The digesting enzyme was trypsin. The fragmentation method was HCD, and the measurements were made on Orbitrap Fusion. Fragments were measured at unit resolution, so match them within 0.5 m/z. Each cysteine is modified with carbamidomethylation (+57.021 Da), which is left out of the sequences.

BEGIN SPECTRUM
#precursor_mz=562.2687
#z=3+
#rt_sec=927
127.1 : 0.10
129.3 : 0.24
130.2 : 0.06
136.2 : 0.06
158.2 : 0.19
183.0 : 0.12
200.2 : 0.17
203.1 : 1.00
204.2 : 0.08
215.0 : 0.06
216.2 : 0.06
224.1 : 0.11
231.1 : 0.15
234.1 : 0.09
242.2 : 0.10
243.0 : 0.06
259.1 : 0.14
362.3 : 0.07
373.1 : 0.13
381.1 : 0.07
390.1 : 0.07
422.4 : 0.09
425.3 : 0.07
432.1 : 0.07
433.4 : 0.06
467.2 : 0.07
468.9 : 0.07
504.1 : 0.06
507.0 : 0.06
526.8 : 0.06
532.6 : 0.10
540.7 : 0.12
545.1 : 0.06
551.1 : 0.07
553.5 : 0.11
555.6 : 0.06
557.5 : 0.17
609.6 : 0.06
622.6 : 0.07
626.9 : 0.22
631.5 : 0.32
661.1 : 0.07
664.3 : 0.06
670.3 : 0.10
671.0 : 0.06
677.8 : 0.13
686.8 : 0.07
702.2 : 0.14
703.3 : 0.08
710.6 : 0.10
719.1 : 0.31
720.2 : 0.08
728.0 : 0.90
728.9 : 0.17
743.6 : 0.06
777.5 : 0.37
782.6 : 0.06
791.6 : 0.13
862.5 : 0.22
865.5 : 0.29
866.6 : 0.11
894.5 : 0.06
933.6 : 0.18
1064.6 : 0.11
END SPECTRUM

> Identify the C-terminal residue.
K = lysine.

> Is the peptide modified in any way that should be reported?
Negative.

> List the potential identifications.
MVDSSTMAAADKDKSK
Confidence: 99%

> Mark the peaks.
a_2 = 203.1, y_14++ = 728.0, y_15++ = 777.5, y_14-H2O++ = 719.1, y_1-H2O = 129.3, y_12++ = 626.9, y_8 = 862.5, y_9 = 933.6, b_2 = 231.1, y_7 = 791.6, b_11++ = 540.7, y_10 = 1064.6, y_13++ = 670.3, y_2 = 234.1, y_3 = 362.3, y_8++ = 432.1, b_4 = 433.4, b_9 = 894.5

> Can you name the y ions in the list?
y2, y3, y7, y8, y9, y10, y12, y13, y14 and y15.